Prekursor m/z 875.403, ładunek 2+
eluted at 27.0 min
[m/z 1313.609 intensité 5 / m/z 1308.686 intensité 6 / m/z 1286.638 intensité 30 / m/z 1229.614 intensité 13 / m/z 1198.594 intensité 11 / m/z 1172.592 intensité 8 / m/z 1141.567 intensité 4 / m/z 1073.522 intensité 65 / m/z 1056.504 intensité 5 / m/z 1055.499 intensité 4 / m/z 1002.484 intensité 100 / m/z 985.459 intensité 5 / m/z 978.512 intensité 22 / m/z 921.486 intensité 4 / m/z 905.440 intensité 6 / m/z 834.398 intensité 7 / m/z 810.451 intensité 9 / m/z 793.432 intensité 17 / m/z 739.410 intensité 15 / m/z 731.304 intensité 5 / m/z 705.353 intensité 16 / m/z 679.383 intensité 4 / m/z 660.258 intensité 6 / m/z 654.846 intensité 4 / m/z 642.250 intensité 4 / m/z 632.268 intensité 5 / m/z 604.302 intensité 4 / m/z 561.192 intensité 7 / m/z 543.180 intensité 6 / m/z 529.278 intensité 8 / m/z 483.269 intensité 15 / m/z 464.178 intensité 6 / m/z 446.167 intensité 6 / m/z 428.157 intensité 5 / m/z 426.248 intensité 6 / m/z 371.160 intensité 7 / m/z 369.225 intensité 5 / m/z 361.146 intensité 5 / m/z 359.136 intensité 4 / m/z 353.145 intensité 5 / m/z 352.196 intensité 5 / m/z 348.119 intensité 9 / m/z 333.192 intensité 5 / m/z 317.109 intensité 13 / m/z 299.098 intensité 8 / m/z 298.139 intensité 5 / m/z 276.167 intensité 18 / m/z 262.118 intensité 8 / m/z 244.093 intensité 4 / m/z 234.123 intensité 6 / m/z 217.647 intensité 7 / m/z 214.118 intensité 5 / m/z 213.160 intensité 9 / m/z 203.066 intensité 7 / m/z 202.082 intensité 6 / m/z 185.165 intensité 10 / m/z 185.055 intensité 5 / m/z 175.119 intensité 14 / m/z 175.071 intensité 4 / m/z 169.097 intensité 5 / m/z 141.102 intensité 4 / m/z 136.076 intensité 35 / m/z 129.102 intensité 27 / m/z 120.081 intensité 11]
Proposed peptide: DSNFGGVAPAETAQETR (confidence 99%)
Modified residues: none
Bonds covered: 13 of 16
Measured neutral mass: 1748.791 Da
Cleavage: one end was not made by the enzyme
What each peak is:
ion	m/z
immonium F	120.081
internal AP-CO	141.102
internal AP	169.097
a2	175.071
y1	175.119
b2-H2O	185.055
internal SN	202.082
b2	203.066
internal GGV	214.118
internal NF-CO	234.123
internal NF	262.118
y2	276.167
internal PAE	298.139
b3-H2O	299.098
b3	317.109
b4-H2O	446.167
b4	464.178
b6-NH3	561.192
y5	604.302
b7-NH3	660.258
y6	705.353
b8-NH3	731.304
y7	834.398
y8	905.440
y9-NH3	985.459
y9	1002.484
y10-NH3	1056.504
y10	1073.522
y11	1172.592
y12	1229.614
y13	1286.638

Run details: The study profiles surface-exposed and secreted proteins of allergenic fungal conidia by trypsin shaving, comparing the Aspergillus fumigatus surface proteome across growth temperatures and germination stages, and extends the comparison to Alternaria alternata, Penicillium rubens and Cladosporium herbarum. Recorded for this sample: organism: Alternaria alternata; material: resting conidia. Peptides were produced with trypsin as the protease. Analysis was carried out on Q Exactive.